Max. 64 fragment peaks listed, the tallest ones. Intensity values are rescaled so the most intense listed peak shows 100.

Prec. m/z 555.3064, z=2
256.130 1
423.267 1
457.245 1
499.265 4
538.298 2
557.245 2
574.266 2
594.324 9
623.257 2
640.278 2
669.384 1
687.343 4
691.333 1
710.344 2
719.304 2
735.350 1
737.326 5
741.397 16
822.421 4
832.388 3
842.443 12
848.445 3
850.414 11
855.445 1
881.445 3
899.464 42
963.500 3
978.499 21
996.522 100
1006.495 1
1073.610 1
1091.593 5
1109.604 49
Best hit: LPGTFGNYIK, 99%
Calculated mass: 1108.5917 Da
Mass error: +5.9 ppm
Bond coverage: 8 of 9
Fragment ions: 423.27 y3; 594.32 y5; 741.40 y6; 842.44 y7; 899.46 y8; 996.52 y9; 687.34 b7; 850.41 b8; 963.50 b9; 881.45 y8-H2O; 978.50 y9-H2O; 822.42 a8; 1109.60 p; 256.13 internal PGT; 574.27 internal PGTFGN

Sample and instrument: This sample is of Phytophthora nicotianae origin. Conditions of this sample: material: zoospore flagella membrane fraction; time: zoospore stage; medium: V8 liquid medium, then 2% water agar for 7 days, zoospores released in water; extract: membrane-enriched (Mem-PER), SDS-PAGE gel band in-gel tryptic digest. The protein sample was treated with trypsin for digestion. Mass spectrometer used: timsTOF Pro.